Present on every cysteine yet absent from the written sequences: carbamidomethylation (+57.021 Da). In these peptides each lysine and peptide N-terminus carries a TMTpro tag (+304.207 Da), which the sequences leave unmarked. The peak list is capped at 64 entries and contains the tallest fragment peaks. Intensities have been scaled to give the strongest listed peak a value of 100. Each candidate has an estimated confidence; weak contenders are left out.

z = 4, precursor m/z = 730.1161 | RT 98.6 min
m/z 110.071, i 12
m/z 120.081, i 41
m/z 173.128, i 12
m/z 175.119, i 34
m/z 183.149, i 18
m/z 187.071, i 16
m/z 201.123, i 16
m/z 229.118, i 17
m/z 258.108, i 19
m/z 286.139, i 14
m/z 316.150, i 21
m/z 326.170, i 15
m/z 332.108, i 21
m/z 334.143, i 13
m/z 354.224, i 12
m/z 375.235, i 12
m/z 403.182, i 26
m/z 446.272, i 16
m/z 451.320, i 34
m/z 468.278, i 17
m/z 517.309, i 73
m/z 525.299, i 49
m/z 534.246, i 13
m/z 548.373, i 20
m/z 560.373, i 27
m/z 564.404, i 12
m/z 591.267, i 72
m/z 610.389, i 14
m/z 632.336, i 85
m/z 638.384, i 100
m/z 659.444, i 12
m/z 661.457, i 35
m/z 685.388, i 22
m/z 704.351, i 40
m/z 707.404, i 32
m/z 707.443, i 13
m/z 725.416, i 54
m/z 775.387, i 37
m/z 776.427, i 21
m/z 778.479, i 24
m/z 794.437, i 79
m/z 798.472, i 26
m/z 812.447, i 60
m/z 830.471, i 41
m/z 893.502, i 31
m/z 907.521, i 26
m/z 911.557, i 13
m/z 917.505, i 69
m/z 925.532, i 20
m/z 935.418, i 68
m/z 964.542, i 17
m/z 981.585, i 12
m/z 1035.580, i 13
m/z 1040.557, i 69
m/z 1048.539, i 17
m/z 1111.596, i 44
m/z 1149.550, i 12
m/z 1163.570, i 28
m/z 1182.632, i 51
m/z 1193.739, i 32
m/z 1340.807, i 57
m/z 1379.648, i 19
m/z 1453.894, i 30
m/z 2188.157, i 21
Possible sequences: {"YGISSLDAAVEGASEDMSVVDAASLR": "very high"}
Modifications: only the fixed ones | Molecular formula: C117[13C]7H202N30[15N]2O46S | Calculated monoisotopic mass: 2916.4347 Da | Matched intensity: 59% | Bonds covered: 19 of 25 | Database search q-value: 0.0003 | Precursor neutral mass: 2916.435 Da | Stretches of unproven order: V10-A13, S14-E15, S24-L25
Peak labels: [(173.128, "int(IS-CO)"), (175.119, "y1"), (187.071, "int(DA)"), (201.123, "int(IS)"), (229.118, "int(LD)"), (258.108, "int(DAA)"), (286.139, "int(VEG)"), (316.150, "int(SLD)"), (332.108, "int(SED)"), (375.235, "y3"), (403.182, "int(SSLD)"), (446.272, "y4"), (468.278, "b1"), (517.309, "y5"), (525.299, "b2"), (610.389, "a3"), (632.336, "y6"), (638.384, "b3"), (707.404, "b4-H2O"), (725.416, "b4"), (794.437, "b5-H2O"), (812.447, "b5"), (830.471, "y8"), (907.521, "b6-H2O"), (917.505, "y9"), (925.532, "b6"), (1040.557, "b7"), (1048.539, "y10"), (1111.596, "b8"), (1163.570, "y11"), (1182.632, "b9"), (1379.648, "y13")]

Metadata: Sampled organism(s): Rattus norvegicus. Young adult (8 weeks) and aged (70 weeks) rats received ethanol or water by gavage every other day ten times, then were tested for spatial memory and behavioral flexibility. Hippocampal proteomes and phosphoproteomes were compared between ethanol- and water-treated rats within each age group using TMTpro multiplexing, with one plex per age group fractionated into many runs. Sample details: material: hippocampus; time: young adult (8 weeks old at start); tmt mix: ethanol gavage and water gavage rats; fraction: 15. Enzymatic digestion was performed using trypsin. Measured on Q Exactive HF.